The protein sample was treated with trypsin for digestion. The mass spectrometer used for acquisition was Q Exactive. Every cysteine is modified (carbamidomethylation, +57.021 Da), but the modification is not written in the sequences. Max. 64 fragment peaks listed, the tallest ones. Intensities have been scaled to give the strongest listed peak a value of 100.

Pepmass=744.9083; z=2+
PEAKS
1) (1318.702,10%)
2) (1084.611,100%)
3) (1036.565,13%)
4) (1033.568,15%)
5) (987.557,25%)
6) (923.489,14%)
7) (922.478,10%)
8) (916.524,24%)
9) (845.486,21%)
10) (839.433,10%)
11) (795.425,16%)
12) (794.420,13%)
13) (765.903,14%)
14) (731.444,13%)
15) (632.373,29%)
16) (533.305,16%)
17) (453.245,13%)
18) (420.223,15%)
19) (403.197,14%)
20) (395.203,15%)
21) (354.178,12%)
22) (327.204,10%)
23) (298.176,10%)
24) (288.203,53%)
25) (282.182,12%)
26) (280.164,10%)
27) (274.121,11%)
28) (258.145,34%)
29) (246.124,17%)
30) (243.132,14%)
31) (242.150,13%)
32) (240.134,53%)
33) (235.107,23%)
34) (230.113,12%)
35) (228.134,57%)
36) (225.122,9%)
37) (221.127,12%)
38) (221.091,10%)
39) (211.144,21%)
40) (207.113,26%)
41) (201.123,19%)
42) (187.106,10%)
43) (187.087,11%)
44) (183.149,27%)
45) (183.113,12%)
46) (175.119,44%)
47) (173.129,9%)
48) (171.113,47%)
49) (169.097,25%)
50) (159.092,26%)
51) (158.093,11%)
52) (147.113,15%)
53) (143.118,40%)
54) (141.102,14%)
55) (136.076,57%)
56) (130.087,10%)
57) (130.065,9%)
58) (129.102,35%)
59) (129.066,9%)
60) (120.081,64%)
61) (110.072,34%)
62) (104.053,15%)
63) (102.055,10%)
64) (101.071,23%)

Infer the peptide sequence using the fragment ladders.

The neutral mass calculated from the precursor m/z 744.9083 and charge 2+ is 1487.802 Da.

y series from the C-terminal end, starting value H2O + H+ (19.018):
y1 175.119: +156.101 = R
y? 420.223: +245.104 = a stretch of undetermined residues
y? 533.305: +113.082 = L/I
y? 632.373: +99.068 = V
y? 731.444: +99.071 = V
y? 845.486: +114.042 = N
y? 916.524: +71.038 = A
y? 987.557: +71.033 = A
y? 1084.611: +97.054 = P
y? 1318.702: +234.091 = possibly A + Y, or F + S (order not shown)
The gap from the last y ion to the whole peptide (MH+) is 170.11, which corresponds to possibly A + V, or G + L/I (order not shown)

Reading the b ions from the N-terminus, with a proton (1.007) as the start:
b2 171.113: +170.106 = possibly A + V, or G + L/I (order not shown)
b3 258.145: +87.032 = S

Given the precursor mass, the b ion at 258.145 and the y ion at 1084.611 break bonds that are 147.06 apart: F

Putting the steps together: (170.106 Da)SFPAANVVL(245.104 Da)R. This is not a full sequence. Each L may be isoleucine.

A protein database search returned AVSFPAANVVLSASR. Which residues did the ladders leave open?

- AV: calculated 170.106, observed 170.106
- SAS: calculated 245.101, observed 245.104
Peptide mass: 1487.810 Da (calculated).

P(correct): 0.99
Peak labels: 120.081 -> imm. F, 141.102 -> internal PA-28, 143.118 -> a2, 158.093 -> y1-17, 169.097 -> internal PA, 171.113 -> b2, 173.129 -> internal LS-28, 175.119 -> y1, 183.113 -> internal LS-18, 187.106 -> internal VS, 201.123 -> internal LS, 207.113 -> internal SF-28, 235.107 -> internal SF, 240.134 -> b3-18, 258.145 -> b3, 354.178 -> internal PAAN, 403.197 -> y4-17, 420.223 -> y4, 453.245 -> internal PAANV, 533.305 -> y5, 632.373 -> y6, 731.444 -> y7, 845.486 -> y8, 916.524 -> y9, 987.557 -> y10, 1084.611 -> y11, 1318.702 -> y13